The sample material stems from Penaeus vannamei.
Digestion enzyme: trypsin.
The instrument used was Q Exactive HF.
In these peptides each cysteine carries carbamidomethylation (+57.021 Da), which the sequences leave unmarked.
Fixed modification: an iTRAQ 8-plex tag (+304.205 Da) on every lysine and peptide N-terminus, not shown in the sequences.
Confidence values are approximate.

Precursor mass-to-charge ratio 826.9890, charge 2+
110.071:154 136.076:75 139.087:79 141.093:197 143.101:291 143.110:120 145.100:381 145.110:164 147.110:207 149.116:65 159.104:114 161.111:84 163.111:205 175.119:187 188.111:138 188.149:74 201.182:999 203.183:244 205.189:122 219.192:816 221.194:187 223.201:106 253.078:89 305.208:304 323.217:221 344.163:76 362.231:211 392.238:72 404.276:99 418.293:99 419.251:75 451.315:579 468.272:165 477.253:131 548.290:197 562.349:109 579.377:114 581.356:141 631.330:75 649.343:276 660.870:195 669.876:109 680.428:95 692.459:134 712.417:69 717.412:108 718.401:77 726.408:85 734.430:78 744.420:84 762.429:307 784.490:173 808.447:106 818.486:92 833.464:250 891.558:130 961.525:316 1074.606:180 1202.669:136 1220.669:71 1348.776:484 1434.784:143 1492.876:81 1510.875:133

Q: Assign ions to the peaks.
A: {"y1": 451.315, "b7": 961.525, "b5": 762.429, "b4": 649.343, "b6": 833.464, "b1": 362.231, "b3": 548.290, "b8": 1074.606, "b9": 1202.669, "y3": 692.459, "y5": 891.558, "y2": 579.377, "y2-NH3": 562.349, "precursor-NH3^2": 818.486, "b5-H2O": 744.420, "a5": 734.430, "b2": 419.251, "b4-H2O": 631.330}

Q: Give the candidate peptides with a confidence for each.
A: GGETIAQLQK
How sure: confident
Runners-up: none

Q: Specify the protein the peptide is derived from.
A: Putative RNA-binding protein Nova-1 isoform X2 (C7M84_008545, A0A423T997), residues 78 to 87.